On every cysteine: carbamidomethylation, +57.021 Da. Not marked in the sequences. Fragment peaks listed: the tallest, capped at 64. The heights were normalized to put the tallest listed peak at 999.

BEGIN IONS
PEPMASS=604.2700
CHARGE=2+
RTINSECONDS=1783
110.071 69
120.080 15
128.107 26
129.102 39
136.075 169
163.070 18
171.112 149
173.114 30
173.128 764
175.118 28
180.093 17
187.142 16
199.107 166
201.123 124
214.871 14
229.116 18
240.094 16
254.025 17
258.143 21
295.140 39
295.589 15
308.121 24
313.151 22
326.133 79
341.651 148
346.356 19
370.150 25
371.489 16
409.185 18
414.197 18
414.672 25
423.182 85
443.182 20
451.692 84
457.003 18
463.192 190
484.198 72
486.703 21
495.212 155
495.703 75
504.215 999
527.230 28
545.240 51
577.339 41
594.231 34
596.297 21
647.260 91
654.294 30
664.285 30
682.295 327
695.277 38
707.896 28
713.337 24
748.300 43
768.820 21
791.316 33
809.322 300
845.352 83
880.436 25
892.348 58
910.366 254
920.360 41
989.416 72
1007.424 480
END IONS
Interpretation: SIPTNTMHYGS 0.99
Modifications: none; Chemical formula: C51H78N14O18S; Share of listed intensity explained: 80%; Bond coverage: 8 of 10; Taxon: Homo sapiens; Precursor neutral mass: 1206.525 Da; Residues the ladder does not order: S1-I2, G10-S11
Matched peaks: immonium H at 110.071, immonium Y at 136.075, y2 at 163.070, PT-CO internal at 171.112, a2 at 173.128, PT internal at 199.107, b2 at 201.123, PTN-H2O internal at 295.140, y3-H2O at 308.121, PTN internal at 313.151, y3 at 326.133, TMH internal at 370.150, PTNT internal at 414.197, y4 at 463.192, NTMH internal at 484.198, y9-H2O++ at 495.212, y9-NH3++ at 495.703, y9++ at 504.215, PTNTM internal at 545.240, y5 at 594.231, b6-H2O at 596.297, PTNTMH internal at 682.295, y6 at 695.277, y7-H2O at 791.316, y7 at 809.322, y8-H2O at 892.348, y8 at 910.366, y9-H2O at 989.416, y9 at 1007.424

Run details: The sample was obtained from Homo sapiens. Fragmentation: HCD.